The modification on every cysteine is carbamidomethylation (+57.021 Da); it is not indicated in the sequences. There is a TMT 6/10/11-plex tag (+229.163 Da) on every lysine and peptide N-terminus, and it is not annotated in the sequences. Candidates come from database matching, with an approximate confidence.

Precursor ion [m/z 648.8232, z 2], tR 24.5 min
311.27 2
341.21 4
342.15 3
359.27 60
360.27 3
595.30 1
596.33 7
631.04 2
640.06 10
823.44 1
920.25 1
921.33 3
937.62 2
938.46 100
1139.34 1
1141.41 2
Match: TNSQYDPSR
Match probability: 90%
PTMs: only the fixed ones
Chemical formula: C51[13C]4H86N15[15N]O20
Calculated mass: 1295.6309 Da
Precursor mass error: +0.7 ppm
Matched intensity: 90%
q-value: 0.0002
Source protein: tRNA N(3)-cytidine methyltransferase METTL2 (Mettl2, Q8BMK1)
Residues: 217-225
Matched peaks:
y3-H2O: 341.21
y3: 359.27
y3 M+1: 360.27
parent-H2O²⁺: 640.06
b5: 823.44
b6-NH3: 921.33
b6: 938.46

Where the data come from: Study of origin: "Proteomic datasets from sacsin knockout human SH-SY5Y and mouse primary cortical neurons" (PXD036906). Sample organism: Mus musculus. Enzyme used for proteolysis: trypsin. Acquired with CID fragmentation. MS2 resolution: low (0.5 m/z tolerance).